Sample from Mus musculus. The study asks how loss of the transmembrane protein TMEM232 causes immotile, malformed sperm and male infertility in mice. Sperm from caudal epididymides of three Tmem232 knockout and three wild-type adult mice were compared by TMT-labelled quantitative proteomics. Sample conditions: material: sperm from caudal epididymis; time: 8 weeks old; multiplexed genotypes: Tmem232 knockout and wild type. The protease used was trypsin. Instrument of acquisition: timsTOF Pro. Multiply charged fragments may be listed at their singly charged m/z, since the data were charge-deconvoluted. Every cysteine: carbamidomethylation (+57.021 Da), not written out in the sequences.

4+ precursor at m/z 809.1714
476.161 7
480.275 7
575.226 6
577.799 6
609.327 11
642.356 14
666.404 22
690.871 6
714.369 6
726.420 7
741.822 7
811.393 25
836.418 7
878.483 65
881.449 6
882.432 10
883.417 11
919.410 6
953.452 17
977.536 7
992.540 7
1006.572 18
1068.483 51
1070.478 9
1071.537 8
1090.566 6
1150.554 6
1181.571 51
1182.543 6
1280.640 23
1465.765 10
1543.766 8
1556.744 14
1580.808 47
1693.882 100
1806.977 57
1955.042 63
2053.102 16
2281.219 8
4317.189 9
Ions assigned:
666.404 → y6+
878.483 → y8+ +PD
1006.572 → y9+ +K
1465.765 → y14+
1580.808 → y15+ +D
1693.882 → y16+ +I
1806.977 → y17+ +L
977.536 → y18++ +F
2053.102 → y19+ +V
2281.219 → y21+ +DI
480.275 → b5+
609.327 → b6+ +E
811.393 → b8+ +SD
882.432 → b9+ +A
953.452 → b10+ +A
1068.483 → b11+ +D
1181.571 → b12+ +I
1280.640 → b13+ +V
First choice: PPSVVESDAADIVFLIDSSDAVKPDGIAHIR, 99%
Mods: none | Molecular formula: C143H229N37O48 | Precursor error: -1.6 ppm | Explained intensity: 71% | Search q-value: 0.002 | Taxon: Mus musculus | Cleavage: one end was not made by the enzyme | Order not fixed by the main ion series: P1-V5, S7-D8, S18-V22, P24-D25, G26-R31